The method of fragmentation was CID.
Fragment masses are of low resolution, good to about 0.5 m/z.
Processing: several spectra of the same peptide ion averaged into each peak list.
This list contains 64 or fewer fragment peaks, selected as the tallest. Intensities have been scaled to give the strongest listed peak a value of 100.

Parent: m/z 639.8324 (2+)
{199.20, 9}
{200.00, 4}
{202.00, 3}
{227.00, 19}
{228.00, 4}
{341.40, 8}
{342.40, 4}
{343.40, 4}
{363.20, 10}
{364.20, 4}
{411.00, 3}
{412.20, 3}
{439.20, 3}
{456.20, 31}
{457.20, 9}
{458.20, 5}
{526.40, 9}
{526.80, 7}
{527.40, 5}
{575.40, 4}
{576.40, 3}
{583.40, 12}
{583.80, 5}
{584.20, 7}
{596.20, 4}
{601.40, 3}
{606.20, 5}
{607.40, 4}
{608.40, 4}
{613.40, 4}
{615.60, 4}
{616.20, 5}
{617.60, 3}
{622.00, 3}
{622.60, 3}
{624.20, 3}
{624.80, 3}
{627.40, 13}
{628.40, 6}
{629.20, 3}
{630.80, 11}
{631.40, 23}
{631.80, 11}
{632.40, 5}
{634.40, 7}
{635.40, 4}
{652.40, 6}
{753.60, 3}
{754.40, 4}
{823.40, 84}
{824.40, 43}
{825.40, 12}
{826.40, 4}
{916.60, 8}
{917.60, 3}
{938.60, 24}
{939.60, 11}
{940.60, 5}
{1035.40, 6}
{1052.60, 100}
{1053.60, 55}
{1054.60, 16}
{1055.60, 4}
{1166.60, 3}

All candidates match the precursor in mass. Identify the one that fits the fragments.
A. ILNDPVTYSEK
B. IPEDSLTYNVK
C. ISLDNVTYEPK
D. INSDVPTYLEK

A, sequence ILNDPVTYSEK.

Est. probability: 99%
Fragment matches:
m/z 363.20: y3+
m/z 526.40: y4+
m/z 627.40: y5+
m/z 823.40: y7+
m/z 938.60: y8+
m/z 1052.60: y9+
m/z 583.40: y10++
m/z 227.00: b2+
m/z 341.40: b3+
m/z 456.20: b4+
m/z 652.40: b6+
m/z 753.60: b7+
m/z 916.60: b8+
m/z 439.20: b4-NH3+
m/z 634.40: b6-H2O+
m/z 199.20: a2+
m/z 630.80: prec-H2O++
m/z 631.80: prec-NH3++
m/z 364.20: y3+ iso1
m/z 457.20: b4+ iso1
m/z 628.40: y5+ iso1
m/z 824.40: y7+ iso1
m/z 917.60: b8+ iso1
m/z 939.60: y8+ iso1
m/z 1053.60: y9+ iso1